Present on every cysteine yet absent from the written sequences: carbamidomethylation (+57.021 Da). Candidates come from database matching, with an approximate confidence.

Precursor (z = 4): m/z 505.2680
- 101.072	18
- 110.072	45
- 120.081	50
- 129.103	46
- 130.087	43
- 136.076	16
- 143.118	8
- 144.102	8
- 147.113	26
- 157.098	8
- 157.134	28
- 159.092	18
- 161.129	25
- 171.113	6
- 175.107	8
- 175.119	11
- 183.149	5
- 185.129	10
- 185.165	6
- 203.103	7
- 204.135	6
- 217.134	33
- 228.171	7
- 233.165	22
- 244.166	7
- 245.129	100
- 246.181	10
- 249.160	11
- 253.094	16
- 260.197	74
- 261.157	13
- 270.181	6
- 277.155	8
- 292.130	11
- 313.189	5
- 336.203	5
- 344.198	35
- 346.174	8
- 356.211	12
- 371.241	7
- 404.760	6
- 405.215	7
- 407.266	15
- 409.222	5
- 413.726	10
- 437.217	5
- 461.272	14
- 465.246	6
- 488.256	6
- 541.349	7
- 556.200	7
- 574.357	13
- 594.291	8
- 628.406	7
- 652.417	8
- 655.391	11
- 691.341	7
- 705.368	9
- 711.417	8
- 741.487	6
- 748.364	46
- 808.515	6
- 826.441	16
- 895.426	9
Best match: TTDSTHDPELIHALQLVK
Assignment confidence: fairly confident, 90%
Could also be: none
Monoisotopic mass: 2017.0480 Da
Precursor mass error: -2.5 ppm
Explained intensity: 22%
Neutral mass: 2017.043 Da
Order not fixed by the main ion series: D3-I11, H12-L14, Q15-L16
Peak labels:
| m/z | ion |
|---|---|
| 147.113 | y1 |
| 246.181 | y2 |
| 244.166 | y4++ |
| 404.760 | y7++ |
| 203.103 | b2 |
| 129.103 | y1-H2O |
| 130.087 | y1-NH3 |
| 228.171 | y2-H2O |
| 175.107 | a2 |
| 101.072 | imm. Q |
| 110.072 | imm. H |

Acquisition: The specimen is from Neurospora crassa. Protein cleavage by trypsin. The instrument in this experiment was Q Exactive.